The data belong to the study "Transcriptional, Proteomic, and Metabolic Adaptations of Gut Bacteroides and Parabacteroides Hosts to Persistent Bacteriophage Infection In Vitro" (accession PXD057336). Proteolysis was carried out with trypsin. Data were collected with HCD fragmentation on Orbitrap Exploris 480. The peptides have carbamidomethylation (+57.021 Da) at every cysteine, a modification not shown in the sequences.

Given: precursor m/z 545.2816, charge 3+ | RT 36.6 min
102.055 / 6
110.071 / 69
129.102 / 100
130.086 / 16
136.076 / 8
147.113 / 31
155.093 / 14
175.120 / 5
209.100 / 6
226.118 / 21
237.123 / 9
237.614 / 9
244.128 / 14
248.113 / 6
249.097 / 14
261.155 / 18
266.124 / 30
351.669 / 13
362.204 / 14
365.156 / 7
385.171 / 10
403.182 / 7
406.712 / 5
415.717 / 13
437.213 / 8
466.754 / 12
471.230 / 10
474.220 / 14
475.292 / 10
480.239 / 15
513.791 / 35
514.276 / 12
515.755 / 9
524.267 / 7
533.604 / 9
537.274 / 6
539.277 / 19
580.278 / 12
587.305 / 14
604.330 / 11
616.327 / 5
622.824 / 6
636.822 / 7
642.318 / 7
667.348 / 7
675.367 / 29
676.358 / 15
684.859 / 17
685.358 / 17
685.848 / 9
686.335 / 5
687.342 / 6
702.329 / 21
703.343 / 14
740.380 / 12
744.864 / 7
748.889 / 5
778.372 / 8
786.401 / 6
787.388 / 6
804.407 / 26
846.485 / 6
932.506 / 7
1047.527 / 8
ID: HQHALDKEAELTNK
Confidence: 0.99
Molecular formula: C69H112N22O24 | Calculated monoisotopic mass: 1632.8220 Da | Intensity explained: 76% | Backbone bonds with an ion: 13 of 13 | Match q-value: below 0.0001 | Neutral mass: 1632.823 Da | Stretches of unproven order: none
Assigned peaks: E immonium = 102.055 | H immonium = 110.071 | y1-18 = 129.102 | y1-17 = 130.086 | y1 = 147.113 | b4(2+) = 237.614 | y2-17 = 244.128 | b2-18 = 248.113 | b2-17 = 249.097 | y2 = 261.155 | b2 = 266.124 | b6(2+) = 351.669 | y3 = 362.204 | b3-18 = 385.171 | b3 = 403.182 | b7-18(2+) = 406.712 | b7(2+) = 415.717 | internal HALD = 437.213 | y8(2+) = 466.754 | b8-18(2+) = 471.230 | b4 = 474.220 | y4 = 475.292 | b8(2+) = 480.239 | b9(2+) = 515.755 | y9(2+) = 524.267 | precursor-18(3+) = 539.277 | b10(2+) = 580.278 | b5 = 587.305 | y5 = 604.330 | y11(2+) = 616.327 | b11(2+) = 636.822 | y6 = 675.367 | y12(2+) = 684.859 | y12(2+) isotope = 685.358 | b12(2+) = 687.342 | b6 = 702.329 | y13-17(2+) = 740.380 | y13(2+) = 748.889 | y7-18 = 786.401 | y7-17 = 787.388 | y7 = 804.407 | y8 = 932.506 | y9 = 1047.527